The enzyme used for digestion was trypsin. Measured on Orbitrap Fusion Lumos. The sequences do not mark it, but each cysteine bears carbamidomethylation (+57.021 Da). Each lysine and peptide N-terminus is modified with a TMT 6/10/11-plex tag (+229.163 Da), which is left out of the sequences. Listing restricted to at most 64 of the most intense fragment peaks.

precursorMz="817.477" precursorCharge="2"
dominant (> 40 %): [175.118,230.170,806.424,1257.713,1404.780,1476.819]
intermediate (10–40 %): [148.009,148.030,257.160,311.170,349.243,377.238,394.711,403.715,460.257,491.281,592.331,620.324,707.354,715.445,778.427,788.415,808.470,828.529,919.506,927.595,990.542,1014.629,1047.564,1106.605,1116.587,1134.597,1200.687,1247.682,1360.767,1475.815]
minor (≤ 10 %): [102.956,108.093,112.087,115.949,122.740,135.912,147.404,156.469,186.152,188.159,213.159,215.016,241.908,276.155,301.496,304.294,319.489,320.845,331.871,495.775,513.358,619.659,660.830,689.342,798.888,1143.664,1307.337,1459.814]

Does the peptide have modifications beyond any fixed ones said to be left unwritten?
The answer is no.

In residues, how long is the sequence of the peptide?
Its length is 11 residues.

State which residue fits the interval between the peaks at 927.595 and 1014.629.
The peaks are 87.034 apart, matching serine (S) with residue mass 87.032.

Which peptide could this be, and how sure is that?
  FGADSVLKPEI	0.90

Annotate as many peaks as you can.
230.170 (cleaved tag), 349.243 (a_1), 377.238 (b_1), 592.331 (y_9-NH3²⁺), 620.324 (b_4), 689.342 (b_5-H2O), 707.354 (b_5), 715.445 (y_4), 778.427 (a_6), 788.415 (b_6-H2O), 806.424 (b_6), 808.470 (prec-H2O²⁺), 828.529 (y_5), 919.506 (b_7), 927.595 (y_6), 1014.629 (y_7), 1200.687 (y_9), 1257.713 (y_10)

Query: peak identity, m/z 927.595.
m/z 927.595 represents y_6, namely the last 6 residues (VLKPEI), charge 1+.

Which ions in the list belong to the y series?
y4, y5, y6, y7, y9 and y10.

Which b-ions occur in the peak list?
b1, b4, b5, b6 and b7.